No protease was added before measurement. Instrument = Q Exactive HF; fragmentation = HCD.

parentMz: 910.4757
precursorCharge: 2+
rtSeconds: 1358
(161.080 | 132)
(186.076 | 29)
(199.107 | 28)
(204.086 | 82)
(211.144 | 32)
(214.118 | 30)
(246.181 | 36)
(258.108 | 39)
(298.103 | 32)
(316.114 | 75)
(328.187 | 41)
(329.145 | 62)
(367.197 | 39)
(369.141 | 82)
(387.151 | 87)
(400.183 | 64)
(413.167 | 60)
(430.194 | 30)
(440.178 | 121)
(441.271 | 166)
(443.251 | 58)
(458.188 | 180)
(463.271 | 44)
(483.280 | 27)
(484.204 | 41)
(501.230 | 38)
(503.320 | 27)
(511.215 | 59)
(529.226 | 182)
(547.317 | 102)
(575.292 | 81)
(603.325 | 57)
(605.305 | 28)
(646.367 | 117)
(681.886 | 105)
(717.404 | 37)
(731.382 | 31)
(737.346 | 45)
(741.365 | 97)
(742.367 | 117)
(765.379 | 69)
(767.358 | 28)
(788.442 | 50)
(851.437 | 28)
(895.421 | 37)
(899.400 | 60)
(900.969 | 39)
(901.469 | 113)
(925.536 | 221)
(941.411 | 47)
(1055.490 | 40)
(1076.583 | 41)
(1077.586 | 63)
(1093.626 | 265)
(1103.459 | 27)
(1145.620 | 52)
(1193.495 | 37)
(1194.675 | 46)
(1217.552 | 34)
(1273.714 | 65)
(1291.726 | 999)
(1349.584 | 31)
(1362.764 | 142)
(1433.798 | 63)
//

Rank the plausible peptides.
EDAAAAPTPAPPVEKEVK
Confidence: near certain

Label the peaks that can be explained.
1291.726: y(12) | 1093.626: y(10) | 925.536: y(8) | 529.226: b(6) | 458.188: b(5) | 1362.764: y(13) | 440.178: b(5)-H2O | 646.367: y(12)++ | 901.469: precursor-H2O++ | 681.886: y(13)++ | 547.317: y(10)++ | 387.151: b(4) | 369.141: b(4)-H2O | 316.114: b(3) | 1273.714: y(12)-H2O | 1433.798: y(14) | 329.145: int(DAAA) | 511.215: b(6)-H2O | 788.442: y(16)++ | 1194.675: y(11) | 367.197: int(APTP) | 258.108: int(DAA) | 501.230: a(6) | 717.404: y(14)++ | 895.421: b(10) | 246.181: y(2) | 298.103: b(3)-H2O | 214.118: int(AAA) | 430.194: a(5) | 199.107: int(PT) | 503.320: y(4)